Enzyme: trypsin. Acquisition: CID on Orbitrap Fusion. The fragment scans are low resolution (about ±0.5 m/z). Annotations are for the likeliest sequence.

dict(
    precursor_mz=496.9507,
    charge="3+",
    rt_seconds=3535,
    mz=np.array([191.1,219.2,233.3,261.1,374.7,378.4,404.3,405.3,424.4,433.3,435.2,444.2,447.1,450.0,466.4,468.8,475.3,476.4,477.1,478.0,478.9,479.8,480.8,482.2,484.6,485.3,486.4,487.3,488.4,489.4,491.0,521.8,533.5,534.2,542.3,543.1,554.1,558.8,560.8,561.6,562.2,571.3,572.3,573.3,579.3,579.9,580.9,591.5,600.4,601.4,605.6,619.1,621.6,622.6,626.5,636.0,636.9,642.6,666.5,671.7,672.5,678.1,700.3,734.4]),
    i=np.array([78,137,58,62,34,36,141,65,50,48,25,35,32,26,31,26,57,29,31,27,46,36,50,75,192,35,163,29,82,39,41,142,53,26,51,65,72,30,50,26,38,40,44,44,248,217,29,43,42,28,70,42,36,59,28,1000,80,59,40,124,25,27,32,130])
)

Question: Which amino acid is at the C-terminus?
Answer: Arginine, written R.

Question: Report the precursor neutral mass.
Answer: 1487.830 Da, obtained as 3 × (m/z − 1.00728).

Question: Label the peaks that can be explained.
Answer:
642.6,y5
486.4,y8++
521.8,y9++
579.3,y10++
636.0,y11++
671.7,y12++
219.2,b2
734.4,b7

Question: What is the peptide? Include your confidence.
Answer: FAIDASELPTLRR
Assignment confidence: secure

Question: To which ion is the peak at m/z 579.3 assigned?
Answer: m/z: 579.3 | Ion: y10++ | Description: the last 10 residues (DASELPTLRR), charge 2+

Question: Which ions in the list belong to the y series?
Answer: y5, y8, y9, y10, y11 and y12.